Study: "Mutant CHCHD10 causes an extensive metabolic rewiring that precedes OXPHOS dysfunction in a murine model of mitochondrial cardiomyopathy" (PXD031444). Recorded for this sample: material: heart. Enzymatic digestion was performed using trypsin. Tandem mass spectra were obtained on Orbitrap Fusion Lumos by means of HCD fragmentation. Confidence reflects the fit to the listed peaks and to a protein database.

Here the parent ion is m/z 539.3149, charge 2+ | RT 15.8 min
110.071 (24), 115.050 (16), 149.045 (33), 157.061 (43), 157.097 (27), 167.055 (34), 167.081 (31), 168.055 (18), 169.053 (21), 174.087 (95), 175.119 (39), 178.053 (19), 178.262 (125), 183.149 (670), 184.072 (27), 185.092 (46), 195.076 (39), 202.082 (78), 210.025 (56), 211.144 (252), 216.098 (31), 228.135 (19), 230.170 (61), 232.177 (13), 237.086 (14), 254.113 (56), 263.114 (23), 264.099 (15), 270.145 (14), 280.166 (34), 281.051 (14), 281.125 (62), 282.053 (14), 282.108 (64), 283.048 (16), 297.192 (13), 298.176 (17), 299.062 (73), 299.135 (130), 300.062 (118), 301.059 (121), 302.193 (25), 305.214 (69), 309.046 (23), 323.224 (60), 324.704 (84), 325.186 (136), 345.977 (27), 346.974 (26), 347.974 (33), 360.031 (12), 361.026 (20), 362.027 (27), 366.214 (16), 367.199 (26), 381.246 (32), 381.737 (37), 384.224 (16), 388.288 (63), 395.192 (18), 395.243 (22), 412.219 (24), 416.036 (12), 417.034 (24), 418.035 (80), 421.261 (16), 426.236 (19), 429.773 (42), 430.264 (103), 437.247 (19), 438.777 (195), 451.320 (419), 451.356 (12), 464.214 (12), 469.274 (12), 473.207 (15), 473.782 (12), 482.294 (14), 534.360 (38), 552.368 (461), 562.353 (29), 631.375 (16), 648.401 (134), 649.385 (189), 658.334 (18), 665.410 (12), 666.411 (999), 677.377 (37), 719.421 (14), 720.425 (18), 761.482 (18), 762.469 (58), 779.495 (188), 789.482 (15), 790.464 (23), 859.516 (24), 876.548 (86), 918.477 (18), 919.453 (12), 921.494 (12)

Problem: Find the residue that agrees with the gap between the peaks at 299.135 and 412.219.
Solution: The gap is 113.084, which matches leucine or isoleucine (L/I), residue mass 113.084.

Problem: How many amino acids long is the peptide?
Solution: Length: 7 residues.

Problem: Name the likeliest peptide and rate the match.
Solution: NSPINTK(+304.21) (prob. 99%)

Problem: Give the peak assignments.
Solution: 666.41 y3, 183.15 int(PI-CO), 552.37 y2, 451.32 y1, 211.14 int(PI), 438.78 y5²⁺, 649.39 y3-NH3, 779.50 y4, 325.19 int(PIN), 648.40 y3-H2O, 299.14 b3, 430.26 y5-NH3²⁺, 174.09 a2, 876.55 y5, 202.08 b2, 305.21 intact tag, 282.11 b3-NH3, 281.13 b3-H2O, 762.47 y4-NH3, 185.09 int(SP), 429.77 y5-H2O²⁺, 534.36 y2-H2O, 381.74 y4-NH3²⁺, 280.17 int(SPI-H2O), 381.25 y4-H2O²⁺, 216.10 int(NT), 167.08 int(SP-H2O), 184.07 b2-H2O, 157.10 int(SP-CO), 859.52 y5-NH3, 412.22 b4, 426.24 int(PINT), 228.14 int(IN), 395.19 b4-NH3, 761.48 y4-H2O, 298.18 int(SPI), 384.22 a4, 482.29 y6²⁺, 473.78 y6-NH3²⁺

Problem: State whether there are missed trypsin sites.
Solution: No.